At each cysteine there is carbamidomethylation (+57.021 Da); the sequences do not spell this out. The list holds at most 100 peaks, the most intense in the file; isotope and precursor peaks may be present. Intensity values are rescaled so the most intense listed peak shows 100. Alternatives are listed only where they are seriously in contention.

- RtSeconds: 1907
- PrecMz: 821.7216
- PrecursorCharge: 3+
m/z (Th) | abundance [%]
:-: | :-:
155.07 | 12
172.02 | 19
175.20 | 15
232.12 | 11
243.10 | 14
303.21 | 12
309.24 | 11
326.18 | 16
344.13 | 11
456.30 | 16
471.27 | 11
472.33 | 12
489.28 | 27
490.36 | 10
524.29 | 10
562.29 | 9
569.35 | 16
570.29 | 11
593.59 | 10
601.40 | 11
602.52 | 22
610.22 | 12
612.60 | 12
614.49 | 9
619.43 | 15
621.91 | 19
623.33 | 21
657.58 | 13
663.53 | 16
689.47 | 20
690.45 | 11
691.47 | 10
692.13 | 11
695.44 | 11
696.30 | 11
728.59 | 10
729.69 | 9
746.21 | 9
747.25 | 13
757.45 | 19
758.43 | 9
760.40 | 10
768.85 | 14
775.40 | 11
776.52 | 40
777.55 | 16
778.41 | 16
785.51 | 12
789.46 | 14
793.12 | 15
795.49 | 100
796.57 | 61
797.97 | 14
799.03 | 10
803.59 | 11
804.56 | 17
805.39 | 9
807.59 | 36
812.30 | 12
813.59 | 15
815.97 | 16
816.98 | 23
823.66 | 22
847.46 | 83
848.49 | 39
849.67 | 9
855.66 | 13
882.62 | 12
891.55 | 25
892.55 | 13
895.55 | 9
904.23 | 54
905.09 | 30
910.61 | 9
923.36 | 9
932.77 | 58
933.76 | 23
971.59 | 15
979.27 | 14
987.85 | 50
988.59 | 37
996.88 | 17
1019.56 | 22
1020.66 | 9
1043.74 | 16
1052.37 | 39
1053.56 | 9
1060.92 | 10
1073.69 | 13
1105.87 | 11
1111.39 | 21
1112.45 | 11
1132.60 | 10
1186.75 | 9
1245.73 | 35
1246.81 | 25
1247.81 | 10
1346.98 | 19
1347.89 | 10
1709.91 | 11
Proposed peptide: GNATQQGPPHETPEQDSSLSVAGR [99%]
Modifications: none
Elemental formula: C100H159N33O40
Mass error: +0.3 ppm
Explained intensity: 36%
Bonds covered: 17 of 23
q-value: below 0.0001
From protein: Uncharacterized protein (TGME49_217680, S8EUV4)
Interpreted peaks: y1 (175.20), y2 (232.12), b3 (243.10), y3 (303.21), b4-H2O (326.18), b5 (472.33), y5 (489.28), y5 13C (490.36), y6 (602.52), y12^2 (623.33), y7 (689.47), y7 13C (690.45), y8 (776.52), y8 13C (777.55), p-H2O^3 (815.97), y16^2 (855.66), y9 (891.55), y9 13C (892.55), y17^2 (904.23), y18^2 (932.77), b19^2 or y19-H2O^2 (987.85), b10 (988.59), y19^2 (996.88), y10 (1019.56), y10 13C (1020.66), y20^2 (1060.92), y21^2 (1111.39), y12 (1245.73), y12 13C (1246.81), y16 (1709.91)

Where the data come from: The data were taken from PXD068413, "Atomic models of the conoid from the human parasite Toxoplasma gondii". Sample: Toxoplasma gondii. Digestion protease: trypsin. Spectra were acquired on Orbitrap Eclipse. Fragment tolerance: 0.5 m/z.